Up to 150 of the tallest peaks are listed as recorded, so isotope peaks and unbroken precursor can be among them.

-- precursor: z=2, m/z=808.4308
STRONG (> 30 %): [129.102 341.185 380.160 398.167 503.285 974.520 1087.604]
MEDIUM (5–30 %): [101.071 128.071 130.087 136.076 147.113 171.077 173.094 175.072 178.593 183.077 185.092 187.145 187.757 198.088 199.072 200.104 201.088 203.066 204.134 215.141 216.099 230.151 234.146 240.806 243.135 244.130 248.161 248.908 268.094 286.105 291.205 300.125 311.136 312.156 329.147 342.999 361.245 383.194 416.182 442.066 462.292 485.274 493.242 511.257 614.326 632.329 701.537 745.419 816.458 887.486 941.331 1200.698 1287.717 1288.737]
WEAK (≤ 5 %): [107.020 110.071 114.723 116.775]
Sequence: no peptide assigned
Observed mass: 1614.847 Da

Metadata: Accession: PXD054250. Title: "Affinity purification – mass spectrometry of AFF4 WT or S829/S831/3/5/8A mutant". Origin (species): Homo sapiens. Recorded for this sample: strain: HEK293T; material: cells; treatment: insulin; dose: 100 nM; time: 30 min; extract: anti-FLAG immunoprecipitation. Enzyme: trypsin. Mass spectrometer used: Orbitrap Fusion Lumos. Fragment peaks have been charge-reduced to 1+ wherever their charge could be determined.